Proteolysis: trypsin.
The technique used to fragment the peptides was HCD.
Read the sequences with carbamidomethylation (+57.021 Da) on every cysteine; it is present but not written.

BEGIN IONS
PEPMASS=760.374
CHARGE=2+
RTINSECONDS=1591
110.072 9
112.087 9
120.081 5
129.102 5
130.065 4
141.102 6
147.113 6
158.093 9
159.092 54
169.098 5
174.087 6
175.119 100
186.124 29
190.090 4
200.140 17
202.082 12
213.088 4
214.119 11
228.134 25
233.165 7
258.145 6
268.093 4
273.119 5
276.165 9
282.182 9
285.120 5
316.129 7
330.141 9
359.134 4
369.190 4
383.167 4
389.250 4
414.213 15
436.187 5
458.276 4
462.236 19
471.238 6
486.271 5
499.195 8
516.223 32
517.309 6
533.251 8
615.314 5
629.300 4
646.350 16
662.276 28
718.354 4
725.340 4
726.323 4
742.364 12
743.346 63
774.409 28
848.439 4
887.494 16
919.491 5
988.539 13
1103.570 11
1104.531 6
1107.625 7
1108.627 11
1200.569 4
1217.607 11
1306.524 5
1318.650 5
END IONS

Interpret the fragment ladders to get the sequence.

The precursor m/z of 760.374 at charge 2+ translates to a neutral mass of 1518.733 Da.

The y series goes from the C-terminus, and its starting value is water plus a proton (19.018):
y1 175.119: +156.101 = R
y2 276.165: +101.046 = T
y3 389.250: +113.085 = L/I
y4 517.309: +128.059 = Q
y5 646.350: +129.041 = E
y6 774.409: +128.059 = Q
y7 887.494: +113.085 = L/I
y8 988.539: +101.045 = T
y9 1103.570: +115.031 = D
y10 1217.607: +114.037 = N
y11 1318.650: +101.043 = T
MH+ - last y ion: 201.09 = maybe N + S; order not shown

Combined: <gap 201.09>TNDTLQEQLTR. These steps give only the mass of each gap. Any L could be I.

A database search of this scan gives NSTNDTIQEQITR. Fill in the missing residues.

- NS: calculated 201.075, observed 201.09
Calculated mass 1518.727 Da; observed 1518.733 Da.

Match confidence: very high, 99%
Marked peaks: 175.12 -> y1, 276.17 -> y2, 389.25 -> y3, 517.31 -> y4, 646.35 -> y5, 774.41 -> y6, 887.49 -> y7, 988.54 -> y8, 1103.57 -> y9, 1217.61 -> y10, 1318.65 -> y11, 202.08 -> b2, 158.09 -> y1-NH3, 1200.57 -> y10-NH3, 285.12 -> b3-H2O, 174.09 -> a2, 112.09 -> imm(R-NH3)